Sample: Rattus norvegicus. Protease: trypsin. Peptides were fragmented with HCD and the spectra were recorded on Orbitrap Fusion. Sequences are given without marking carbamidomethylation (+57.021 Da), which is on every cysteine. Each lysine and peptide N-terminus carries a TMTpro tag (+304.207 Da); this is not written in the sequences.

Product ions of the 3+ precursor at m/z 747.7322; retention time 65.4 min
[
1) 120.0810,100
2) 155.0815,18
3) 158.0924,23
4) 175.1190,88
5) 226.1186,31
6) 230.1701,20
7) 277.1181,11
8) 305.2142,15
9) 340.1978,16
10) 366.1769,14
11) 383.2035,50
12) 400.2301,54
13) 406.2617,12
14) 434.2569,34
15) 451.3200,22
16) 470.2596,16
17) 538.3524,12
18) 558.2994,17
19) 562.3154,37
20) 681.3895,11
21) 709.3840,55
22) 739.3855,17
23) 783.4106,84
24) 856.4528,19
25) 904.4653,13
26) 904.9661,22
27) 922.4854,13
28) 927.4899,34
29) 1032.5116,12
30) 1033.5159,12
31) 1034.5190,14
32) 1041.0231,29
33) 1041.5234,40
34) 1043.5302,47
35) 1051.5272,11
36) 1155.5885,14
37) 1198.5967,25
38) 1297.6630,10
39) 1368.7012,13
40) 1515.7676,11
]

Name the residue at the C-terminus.
Arginine, R.

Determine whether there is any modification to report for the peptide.
No, none.

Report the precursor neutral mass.
2240.175 Da, where the mass equals 3 times (m/z − 1.00728).

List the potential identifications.
EQFFAVFERPQGTPGAR
P(correct): 99%

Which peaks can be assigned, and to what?
ion	m/z
immonium F	120.0810
int. PG	155.0815
y1-NH3	158.0924
y1	175.1190
int. PQ	226.1186
int. FE	277.1181
intact tag	305.2142
y4-NH3	383.2035
y4	400.2301
a1	406.2617
b1	434.2569
y9(2+)	470.2596
y6	558.2994
b2	562.3154
a3	681.3895
b3	709.3840
y8	783.4106
b4	856.4528
y16(2+)	904.4653
y16(2+) M+1	904.9661
y9-NH3	922.4854
b5	927.4899
y10-NH3	1051.5272
y11-NH3	1198.5967
y12-NH3	1297.6630
y13-NH3	1368.7012
y14-NH3	1515.7676